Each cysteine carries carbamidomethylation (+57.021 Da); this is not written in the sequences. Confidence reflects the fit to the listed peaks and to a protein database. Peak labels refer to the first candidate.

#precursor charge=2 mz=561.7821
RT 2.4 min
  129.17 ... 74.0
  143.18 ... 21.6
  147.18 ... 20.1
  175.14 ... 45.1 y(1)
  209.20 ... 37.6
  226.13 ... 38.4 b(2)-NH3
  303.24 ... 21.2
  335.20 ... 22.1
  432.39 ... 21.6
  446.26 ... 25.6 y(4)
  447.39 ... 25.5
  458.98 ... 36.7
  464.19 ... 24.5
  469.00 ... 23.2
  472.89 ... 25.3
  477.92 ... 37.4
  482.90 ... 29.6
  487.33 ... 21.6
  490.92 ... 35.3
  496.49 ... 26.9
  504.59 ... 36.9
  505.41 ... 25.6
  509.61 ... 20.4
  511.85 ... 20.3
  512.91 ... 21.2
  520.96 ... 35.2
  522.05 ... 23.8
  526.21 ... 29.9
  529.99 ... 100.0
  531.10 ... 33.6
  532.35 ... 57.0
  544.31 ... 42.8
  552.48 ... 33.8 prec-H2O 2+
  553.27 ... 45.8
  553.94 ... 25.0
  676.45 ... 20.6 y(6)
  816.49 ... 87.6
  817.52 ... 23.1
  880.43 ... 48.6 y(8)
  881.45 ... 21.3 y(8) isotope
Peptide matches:
1) NKGM[+15.9949]TETVAR, probability 0.99
Molecular formula: C44H79N15O17S; Theoretical neutral mass: 1121.5499 Da; Matched intensity: 17%; Species: Escherichia coli; Neutral mass: 1121.550 Da

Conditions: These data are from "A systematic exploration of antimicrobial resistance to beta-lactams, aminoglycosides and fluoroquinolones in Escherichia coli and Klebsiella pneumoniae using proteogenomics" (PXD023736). The sample analysed here came from Escherichia coli. Sample details: material: cell pellet; medium: Mueller-Hinton II broth; time: overnight culture. Proteins were cut into peptides with trypsin. Spectra were acquired by HCD fragmentation; the instrument was Orbitrap Fusion Lumos. Expect fragment mass errors of up to 0.5 m/z.